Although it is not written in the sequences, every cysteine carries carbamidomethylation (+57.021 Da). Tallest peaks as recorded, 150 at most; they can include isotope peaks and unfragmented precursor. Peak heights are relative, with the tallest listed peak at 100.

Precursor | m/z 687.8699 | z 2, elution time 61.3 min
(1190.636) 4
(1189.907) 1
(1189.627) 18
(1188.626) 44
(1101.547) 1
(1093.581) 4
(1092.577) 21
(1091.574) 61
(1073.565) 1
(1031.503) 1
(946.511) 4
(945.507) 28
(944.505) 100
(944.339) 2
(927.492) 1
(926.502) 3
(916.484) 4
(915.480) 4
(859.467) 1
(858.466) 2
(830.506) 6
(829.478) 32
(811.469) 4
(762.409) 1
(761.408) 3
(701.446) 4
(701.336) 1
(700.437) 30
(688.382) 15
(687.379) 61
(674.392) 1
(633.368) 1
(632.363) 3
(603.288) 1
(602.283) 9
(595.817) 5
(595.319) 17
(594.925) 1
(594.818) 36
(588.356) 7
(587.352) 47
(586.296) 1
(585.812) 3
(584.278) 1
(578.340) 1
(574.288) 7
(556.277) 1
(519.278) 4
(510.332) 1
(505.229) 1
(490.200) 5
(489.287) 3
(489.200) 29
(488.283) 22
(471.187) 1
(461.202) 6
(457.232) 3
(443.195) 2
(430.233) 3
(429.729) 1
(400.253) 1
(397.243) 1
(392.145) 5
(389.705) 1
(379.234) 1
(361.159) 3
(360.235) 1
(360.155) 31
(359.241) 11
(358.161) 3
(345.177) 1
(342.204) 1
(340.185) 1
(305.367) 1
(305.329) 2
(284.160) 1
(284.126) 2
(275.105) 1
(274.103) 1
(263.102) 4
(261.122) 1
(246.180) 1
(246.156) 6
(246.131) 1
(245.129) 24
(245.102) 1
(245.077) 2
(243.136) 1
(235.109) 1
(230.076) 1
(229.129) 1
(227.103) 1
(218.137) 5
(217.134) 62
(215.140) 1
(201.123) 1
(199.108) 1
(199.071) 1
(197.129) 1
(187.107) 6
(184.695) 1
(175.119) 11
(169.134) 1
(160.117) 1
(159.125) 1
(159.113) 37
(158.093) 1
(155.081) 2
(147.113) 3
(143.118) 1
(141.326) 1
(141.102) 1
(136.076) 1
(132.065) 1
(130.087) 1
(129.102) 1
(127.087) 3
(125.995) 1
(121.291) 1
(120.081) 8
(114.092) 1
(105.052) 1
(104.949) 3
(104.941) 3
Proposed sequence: SVPFDEIVEIAR (near certain, 99%)
PTMs: none
Molecular formula: C62H99N15O20
Calculated mass: 1373.7191 Da
Bonds covered: 10 of 11
From protein: 60S ribosomal protein L12 (BJF96_g9574, A0A2J8F005)
Location: 103-114
Order not fixed by the main ion series: S1-V2
Fragment ions:
120.081  imm. F
158.093  y1-NH3
159.113  a2
160.117  a2 M+1
169.134  int(VP-CO)
175.119  y1
187.107  b2
197.129  int(VP)
215.140  int(EI-CO)
217.134  int(PF-CO)
218.137  int(PF-CO) M+1
229.129  y2-NH3
235.109  int(FD-CO)
243.136  int(EI)
245.077  int(DE)
245.129  int(PF)
246.131  int(PF) M+1
246.156  y2
263.102  int(FD)
284.160  b3
342.204  y6-NH3++
358.161  int(DEI)
359.241  y3
360.155  int(PFD)
361.159  int(PFD) M+1
392.145  int(FDE)
457.232  int(DEIV)
488.283  y4
489.200  int(PFDE)
489.287  y4 M+1
490.200  int(PFDE) M+1
505.229  int(FDEI)
585.812  y10-H2O++
587.352  y5
588.356  y5 M+1
594.818  y10++
595.319  y10++ M+1
595.817  y10++ M+2
602.283  int(PFDEI)
603.288  int(PFDEI) M+1
700.437  y6
701.446  y6 M+1
811.469  y7-H2O
829.478  y7
926.502  y8-H2O
944.505  y8
945.507  y8 M+1
946.511  y8 M+2
1073.565  y9-H2O
1091.574  y9
1092.577  y9 M+1
1093.581  y9 M+2
1188.626  y10
1189.627  y10 M+1
1190.636  y10 M+2

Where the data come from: Organism: Verticillium dahliae JR2. The sample: strain: JR2; material: vegetative mycelium; medium: potato dextrose medium; time: 72 h growth; extract: GFP-Trap affinity pull-down eluate. The protein sample was treated with trypsin for digestion. Spectra from Q Exactive HF, fragmentation method HCD.